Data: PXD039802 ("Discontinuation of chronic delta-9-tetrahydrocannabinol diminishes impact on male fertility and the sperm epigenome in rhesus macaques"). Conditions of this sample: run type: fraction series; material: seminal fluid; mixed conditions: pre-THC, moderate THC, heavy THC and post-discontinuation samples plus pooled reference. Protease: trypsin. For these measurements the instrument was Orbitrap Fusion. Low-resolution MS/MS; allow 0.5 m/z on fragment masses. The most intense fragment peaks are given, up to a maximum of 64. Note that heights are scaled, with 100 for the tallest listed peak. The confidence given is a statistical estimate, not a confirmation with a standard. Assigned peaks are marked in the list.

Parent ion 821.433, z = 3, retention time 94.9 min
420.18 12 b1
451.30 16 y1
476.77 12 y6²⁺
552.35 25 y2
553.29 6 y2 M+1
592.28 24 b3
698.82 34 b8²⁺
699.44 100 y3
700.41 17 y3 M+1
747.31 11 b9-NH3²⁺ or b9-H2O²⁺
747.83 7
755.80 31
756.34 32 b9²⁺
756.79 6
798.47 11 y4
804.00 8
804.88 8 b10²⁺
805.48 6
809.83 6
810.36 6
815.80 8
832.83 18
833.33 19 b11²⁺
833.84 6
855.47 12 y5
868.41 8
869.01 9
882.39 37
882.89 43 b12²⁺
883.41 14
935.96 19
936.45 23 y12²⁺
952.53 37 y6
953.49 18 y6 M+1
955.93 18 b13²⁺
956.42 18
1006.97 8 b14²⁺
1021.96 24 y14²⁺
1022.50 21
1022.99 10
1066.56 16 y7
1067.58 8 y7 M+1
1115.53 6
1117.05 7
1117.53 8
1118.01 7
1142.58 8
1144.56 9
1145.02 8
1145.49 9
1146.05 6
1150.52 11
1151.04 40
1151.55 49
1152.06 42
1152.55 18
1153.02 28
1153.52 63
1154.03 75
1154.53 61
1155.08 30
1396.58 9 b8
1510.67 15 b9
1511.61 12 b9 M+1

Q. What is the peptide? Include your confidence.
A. (+304.21)-DGDRFWWENPGVFTK(+304.21) (99%)

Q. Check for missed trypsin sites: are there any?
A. Number missed: 1, directly after R4.

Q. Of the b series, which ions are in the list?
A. b1, b3, b8, b9, b10, b11, b12, b13 and b14.

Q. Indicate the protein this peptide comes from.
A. Lactoperoxidase (LPO, F7BAC5), residues 641 to 655.